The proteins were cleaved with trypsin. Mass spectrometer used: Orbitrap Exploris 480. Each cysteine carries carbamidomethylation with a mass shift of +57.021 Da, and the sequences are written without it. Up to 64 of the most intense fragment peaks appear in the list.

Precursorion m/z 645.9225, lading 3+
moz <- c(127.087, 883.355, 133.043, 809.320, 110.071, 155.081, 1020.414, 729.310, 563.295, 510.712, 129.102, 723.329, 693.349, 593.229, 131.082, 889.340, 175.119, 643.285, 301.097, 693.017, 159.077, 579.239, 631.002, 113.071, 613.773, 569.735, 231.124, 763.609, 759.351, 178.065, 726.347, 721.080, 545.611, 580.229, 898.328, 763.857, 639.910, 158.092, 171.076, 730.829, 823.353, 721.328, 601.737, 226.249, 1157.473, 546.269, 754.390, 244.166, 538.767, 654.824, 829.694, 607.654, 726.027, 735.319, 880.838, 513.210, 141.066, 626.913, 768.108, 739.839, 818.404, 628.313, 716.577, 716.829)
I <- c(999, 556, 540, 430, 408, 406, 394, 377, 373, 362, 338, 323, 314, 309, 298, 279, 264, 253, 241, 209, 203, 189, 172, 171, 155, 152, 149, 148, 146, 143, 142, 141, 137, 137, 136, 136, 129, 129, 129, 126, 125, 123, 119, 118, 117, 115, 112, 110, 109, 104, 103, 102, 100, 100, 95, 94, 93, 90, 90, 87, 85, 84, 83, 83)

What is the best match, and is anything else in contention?
#1 GTCCGDKHHCCPSGFR	almost certain

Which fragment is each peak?
883.36 = y(7)+; 133.04 = imm(C(cam)); 809.32 = y(13)++; 110.07 = imm(H); 1020.41 = y(8)+; 729.31 = y(12)++; 563.30 = y(5)+; 510.71 = y(8)++; 723.33 = y(6)+; 593.23 = y(14)+++; 131.08 = a(2)+; 889.34 = y(14)++; 175.12 = y(1)+; 643.29 = y(10)++; 301.10 = b(3)-H2O+; 159.08 = b(2)+; 579.24 = y(9)++; 898.33 = b(8)-H2O+; 639.91 = precursor-H2O+++; 158.09 = y(1)-NH3+; 1157.47 = y(9)+; 546.27 = y(5)-NH3+; 880.84 = y(14)-NH3++; 141.07 = b(2)-H2O+; 626.91 = y(15)+++